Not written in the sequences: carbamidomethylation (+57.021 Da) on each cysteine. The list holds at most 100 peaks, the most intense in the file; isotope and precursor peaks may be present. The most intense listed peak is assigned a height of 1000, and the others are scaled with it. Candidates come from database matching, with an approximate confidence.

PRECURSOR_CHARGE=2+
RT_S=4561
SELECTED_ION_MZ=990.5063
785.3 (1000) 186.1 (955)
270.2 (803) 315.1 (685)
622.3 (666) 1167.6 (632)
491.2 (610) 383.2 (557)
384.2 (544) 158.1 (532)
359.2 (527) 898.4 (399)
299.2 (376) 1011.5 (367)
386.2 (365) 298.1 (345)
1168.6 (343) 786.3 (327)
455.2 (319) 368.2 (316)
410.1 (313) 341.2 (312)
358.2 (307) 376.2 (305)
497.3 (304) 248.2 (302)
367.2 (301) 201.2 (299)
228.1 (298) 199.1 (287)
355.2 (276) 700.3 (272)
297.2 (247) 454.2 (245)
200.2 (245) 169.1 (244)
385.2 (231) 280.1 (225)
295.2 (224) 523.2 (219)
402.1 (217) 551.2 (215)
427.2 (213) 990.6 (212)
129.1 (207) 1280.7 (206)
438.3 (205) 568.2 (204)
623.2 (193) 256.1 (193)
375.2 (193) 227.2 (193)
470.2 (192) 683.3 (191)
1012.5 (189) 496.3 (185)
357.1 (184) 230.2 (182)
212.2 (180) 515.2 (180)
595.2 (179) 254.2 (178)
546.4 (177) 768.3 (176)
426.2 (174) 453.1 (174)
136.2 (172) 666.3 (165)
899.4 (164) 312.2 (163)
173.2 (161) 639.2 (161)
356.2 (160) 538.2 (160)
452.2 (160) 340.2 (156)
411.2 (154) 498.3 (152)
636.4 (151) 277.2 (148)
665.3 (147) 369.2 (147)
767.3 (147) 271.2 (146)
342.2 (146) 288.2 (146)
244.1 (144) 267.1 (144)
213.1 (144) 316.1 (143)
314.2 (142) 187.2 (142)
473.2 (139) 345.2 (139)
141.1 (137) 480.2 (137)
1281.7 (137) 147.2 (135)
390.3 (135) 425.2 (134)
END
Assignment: NAESLNAIGVLIYMDQTK
Confidence: confident, 99%
PTMs: none; Chemical formula: C86H142N22O29S; Monoisotopic mass: 1979.0034 Da; Precursor mass error: -2.7 ppm; Share of listed intensity explained: 44%; Protein: Transferrin receptor protein 1 (TFRC, P02786); Protein's organism: Homo sapiens; Observed mass: 1978.998 Da; Stretches of unproven order: N1-A2, N6-A7, G9-V10
Peak annotations:
129.1 → y1-H2O
136.2 → Imm-Y
147.2 → y1
158.1 → a2
169.1 → b2-NH3
186.1 → b2
248.2 → y2
297.2 → b3-H2O
298.1 → b3-NH3
315.1 → b3
359.2 → y3-NH3
376.2 → y3
402.1 → b4
473.2 → y4-H2O
491.2 → y4
497.3 → b5-H2O
515.2 → b5
622.3 → y5
623.2 → y5 isotope
683.3 → b7-NH3
700.3 → b7
767.3 → y6-H2O
768.3 → y6-NH3
785.3 → y6
786.3 → y6 isotope
898.4 → y7
899.4 → y7 isotope
1011.5 → y8
1012.5 → y8 isotope
1167.6 → y10
1168.6 → y10 isotope
1280.7 → y11
1281.7 → y11 isotope

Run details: organism=Homo sapiens. Recorded for this sample: run type: fraction series; strain: HCCLM3; material: cultured cells; health: hepatocellular carcinoma; medium: DMEM with 10% fetal bovine serum; extract: whole-cell lysate tryptic peptides, high-pH reversed-phase fractionated; fraction: 6. The protein sample was treated with trypsin for digestion. Fragment spectra were generated by HCD and measured on Q Exactive HF. Low-resolution MS/MS; allow 0.5 m/z on fragment masses.